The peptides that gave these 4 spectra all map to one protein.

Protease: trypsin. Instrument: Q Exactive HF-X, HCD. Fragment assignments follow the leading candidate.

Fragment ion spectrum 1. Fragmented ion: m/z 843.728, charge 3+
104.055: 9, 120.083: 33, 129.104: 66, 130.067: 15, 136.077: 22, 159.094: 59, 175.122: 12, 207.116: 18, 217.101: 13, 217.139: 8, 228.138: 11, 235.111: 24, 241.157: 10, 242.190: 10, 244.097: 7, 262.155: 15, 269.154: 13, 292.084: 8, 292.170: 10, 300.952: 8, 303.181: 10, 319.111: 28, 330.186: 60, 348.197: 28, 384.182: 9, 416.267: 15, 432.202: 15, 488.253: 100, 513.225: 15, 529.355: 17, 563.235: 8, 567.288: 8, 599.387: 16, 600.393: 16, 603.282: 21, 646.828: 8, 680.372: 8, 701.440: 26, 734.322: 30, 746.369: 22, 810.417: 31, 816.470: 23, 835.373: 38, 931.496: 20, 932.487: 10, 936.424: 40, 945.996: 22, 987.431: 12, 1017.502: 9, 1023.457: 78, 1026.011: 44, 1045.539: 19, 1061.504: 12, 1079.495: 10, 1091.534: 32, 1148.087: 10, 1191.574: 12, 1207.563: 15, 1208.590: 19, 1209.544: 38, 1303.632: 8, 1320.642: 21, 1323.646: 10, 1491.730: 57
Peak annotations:
  175.122 y1 +R
  262.155 y2 +S
  488.253 y4 +PE
  603.282 y5 +D
  734.322 y6 +M
  835.373 y7 +T
  936.424 y8 +T
  1023.457 y9 +S
  1209.544 y10 +W
  292.170 b2 +YK
  1079.495 b10
  1207.563 b11 +Q
  1320.642 b12 +L
  228.138 int GLG
  104.055 imm. M
  136.077 imm. Y
  159.094 imm. W
Putative IDs:
* YKGLGEMNADQLWSTTMDPESR 0.98
Looks chimeric with: FSLMC[Carbamidomethyl]SAIKPADYNDDTALLQR (3+), giving b2 235.111, y2 303.181, b3 348.197, y3 416.267, y4 529.355, y5 600.393, y6 701.440, y7 816.470, y8 931.496, y9 1045.539, y13 1491.730

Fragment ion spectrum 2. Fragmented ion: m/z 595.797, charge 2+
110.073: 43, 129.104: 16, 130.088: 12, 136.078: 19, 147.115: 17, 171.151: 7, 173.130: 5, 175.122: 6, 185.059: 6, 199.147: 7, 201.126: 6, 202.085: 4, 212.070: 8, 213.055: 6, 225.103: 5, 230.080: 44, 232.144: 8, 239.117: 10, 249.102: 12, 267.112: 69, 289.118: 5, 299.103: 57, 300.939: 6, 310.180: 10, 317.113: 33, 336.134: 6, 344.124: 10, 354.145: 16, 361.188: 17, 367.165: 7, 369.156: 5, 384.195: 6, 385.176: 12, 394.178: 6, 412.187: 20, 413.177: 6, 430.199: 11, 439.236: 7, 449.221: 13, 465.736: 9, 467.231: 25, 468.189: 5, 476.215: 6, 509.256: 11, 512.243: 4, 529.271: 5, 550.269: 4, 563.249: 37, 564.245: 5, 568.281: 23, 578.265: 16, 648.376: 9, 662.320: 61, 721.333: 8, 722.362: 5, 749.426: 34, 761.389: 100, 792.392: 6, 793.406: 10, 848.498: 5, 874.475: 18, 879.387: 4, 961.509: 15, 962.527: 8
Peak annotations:
  175.122 y1 +R
  232.144 y2 +G
  361.188 y3 +E
  476.215 y4 +D
  563.249 y5 +S
  662.320 y6 +V
  761.389 y7 +V
  874.475 y8 +I
  961.509 y9 +S
  230.080 b2 +DN
  317.113 b3 +S
  430.199 b4 +I
  529.271 b5 +V
  212.070 b2-H2O
  213.055 b2-NH3
  299.103 b3-H2O
  412.187 b4-H2O
  512.243 b5-NH3
  202.085 a2
  289.118 a3
  171.151 int VV-CO
  173.130 int SI-CO
  199.147 int VV
  201.126 int SI
Putative IDs:
* DNSIVVSDEGR 0.99
Looks chimeric with: DNNVTSTIATR (2+), giving b3 344.124, y6 648.376, y7 749.426, y8 848.498

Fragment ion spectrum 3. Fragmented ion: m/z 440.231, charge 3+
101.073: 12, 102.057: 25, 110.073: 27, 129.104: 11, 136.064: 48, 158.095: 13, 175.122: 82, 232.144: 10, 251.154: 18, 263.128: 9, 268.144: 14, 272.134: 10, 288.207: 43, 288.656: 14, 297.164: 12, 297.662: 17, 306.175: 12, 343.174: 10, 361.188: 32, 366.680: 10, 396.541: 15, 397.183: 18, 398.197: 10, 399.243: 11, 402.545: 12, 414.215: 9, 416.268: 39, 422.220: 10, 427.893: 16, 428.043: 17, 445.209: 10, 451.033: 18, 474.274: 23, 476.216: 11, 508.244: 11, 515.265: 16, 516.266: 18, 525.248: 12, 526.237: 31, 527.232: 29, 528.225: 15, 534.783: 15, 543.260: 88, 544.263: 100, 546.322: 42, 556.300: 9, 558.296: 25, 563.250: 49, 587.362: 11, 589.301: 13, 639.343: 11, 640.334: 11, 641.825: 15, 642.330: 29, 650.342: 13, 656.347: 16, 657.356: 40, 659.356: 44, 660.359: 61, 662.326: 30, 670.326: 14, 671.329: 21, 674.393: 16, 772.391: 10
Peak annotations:
  175.122 y1 +R
  232.144 y2 +G
  361.188 y3 +E
  476.216 y4 +D
  563.250 y5 +S
  445.209 b4
  558.296 b5 +I
  158.095 y1-NH3
  343.174 y3-H2O
  640.334 b6-NH3
  102.057 imm. E
Putative IDs:
* KDNSIVVSDEGR 0.99

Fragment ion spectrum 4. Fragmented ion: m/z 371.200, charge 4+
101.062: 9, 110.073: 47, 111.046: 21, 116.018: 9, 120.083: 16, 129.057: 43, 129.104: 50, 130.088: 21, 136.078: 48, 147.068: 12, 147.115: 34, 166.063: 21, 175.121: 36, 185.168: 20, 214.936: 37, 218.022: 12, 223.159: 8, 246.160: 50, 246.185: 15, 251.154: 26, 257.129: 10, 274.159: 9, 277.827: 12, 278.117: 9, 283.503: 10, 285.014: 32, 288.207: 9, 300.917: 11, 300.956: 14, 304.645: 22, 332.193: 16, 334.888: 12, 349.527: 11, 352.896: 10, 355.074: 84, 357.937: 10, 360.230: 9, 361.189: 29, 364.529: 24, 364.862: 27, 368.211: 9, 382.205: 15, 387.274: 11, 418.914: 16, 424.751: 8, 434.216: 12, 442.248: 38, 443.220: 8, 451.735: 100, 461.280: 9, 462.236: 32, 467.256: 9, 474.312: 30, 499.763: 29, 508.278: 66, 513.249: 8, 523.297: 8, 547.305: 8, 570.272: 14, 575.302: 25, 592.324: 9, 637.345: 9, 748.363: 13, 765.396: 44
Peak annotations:
  175.121 y1 +R
  246.160 y2 +A
  361.189 y3 +D
  462.236 y4 +T
  382.205 b6^2
  467.256 b8^2 +IG
  136.078 imm. Y
Putative IDs:
* KRPAM[Oxidation]YIGSTDAR 0.99

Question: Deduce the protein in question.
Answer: DNA topoisomerase 4 subunit B (parE, A0A1D2L0P2, Brochothrix thermosphacta).

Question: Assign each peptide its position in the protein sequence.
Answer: KRPAMYIGSTDAR (24-36), KDNSIVVSDEGR (67-78), DNSIVVSDEGR (68-78), YKGLGEMNADQLWSTTMDPESR (576-597).

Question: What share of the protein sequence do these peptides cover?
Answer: The peptides cover 47 of the 659 residues, i.e. 7%.